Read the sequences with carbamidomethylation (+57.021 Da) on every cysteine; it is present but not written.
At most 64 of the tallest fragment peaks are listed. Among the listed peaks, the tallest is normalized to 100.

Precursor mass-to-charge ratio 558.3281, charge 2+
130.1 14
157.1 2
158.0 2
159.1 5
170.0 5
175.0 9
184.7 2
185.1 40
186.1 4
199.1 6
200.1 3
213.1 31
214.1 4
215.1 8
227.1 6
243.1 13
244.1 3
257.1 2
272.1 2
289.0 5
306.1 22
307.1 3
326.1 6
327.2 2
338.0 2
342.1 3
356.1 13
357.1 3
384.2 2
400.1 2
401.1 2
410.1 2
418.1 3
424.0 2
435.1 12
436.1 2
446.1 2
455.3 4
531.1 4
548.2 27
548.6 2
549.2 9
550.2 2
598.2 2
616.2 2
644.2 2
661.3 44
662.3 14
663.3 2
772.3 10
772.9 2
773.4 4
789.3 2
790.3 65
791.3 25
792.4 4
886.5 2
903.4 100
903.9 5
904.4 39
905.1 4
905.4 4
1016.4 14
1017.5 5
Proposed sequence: VLLELLEMR
Probability: 99%
Calculated monoisotopic mass: 1114.6420 Da; Matched intensity: 69%; Protein: Small ribosomal subunit protein uS4 (rpsD, Q119M5); Residues: 83-91; Protein's organism: Trichodesmium erythraeum; Observed mass: 1114.642 Da
Peak assignments: 175.0 y1, 306.1 y2, 435.1 y3, 548.2 y4, 661.3 y5, 790.3 y6, 903.4 y7, 1016.4 y8, 213.1 b2, 326.1 b3, 455.3 b4, 289.0 y2-17, 418.1 y3-17, 531.1 y4-17, 644.2 y5-17, 772.3 y6-18, 185.1 a2, 436.1 y3 13C, 662.3 y5 13C, 791.3 y6 13C, 1017.5 y8 13C

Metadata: The sample originates from Trichodesmium erythraeum IMS101. Sample conditions: strain: IMS101. The peptides come from proteins digested with trypsin. Source instrument: Orbitrap Fusion. Fragment m/z values are accurate only to about 0.5.